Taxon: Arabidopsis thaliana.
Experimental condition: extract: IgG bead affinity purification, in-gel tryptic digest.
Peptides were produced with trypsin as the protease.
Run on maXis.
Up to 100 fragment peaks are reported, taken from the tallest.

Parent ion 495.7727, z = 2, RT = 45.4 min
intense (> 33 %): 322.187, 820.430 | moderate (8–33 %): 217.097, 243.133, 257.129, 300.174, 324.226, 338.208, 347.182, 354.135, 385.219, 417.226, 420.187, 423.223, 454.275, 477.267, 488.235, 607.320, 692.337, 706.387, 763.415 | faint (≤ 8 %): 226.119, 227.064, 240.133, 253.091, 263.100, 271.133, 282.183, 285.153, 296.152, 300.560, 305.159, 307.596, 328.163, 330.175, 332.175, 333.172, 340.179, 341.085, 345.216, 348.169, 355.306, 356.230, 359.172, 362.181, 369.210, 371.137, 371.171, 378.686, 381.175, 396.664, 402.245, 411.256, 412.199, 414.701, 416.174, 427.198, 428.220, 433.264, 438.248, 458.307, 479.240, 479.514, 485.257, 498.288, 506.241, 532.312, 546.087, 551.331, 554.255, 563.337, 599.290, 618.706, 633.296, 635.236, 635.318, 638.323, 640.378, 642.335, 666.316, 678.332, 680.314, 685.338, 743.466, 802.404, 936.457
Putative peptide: GLGGVGLDFR
Certainty: firm
Other possibilities: none in contention
Modified residues: none
Calculated mass: 989.5294 Da
Precursor error: +1.4 ppm
Explained intensity: 32%
Bonds covered: 5 of 9
Residues whose order the peaks leave open: G1-L2, G6-D8, F9-R10
Fragment ions: b4 (285.153), y2-NH3 (305.159), y2 (322.187), y3-NH3 (420.187), y5 (607.320), y6 (706.387), y7 (763.415), y8 (820.430)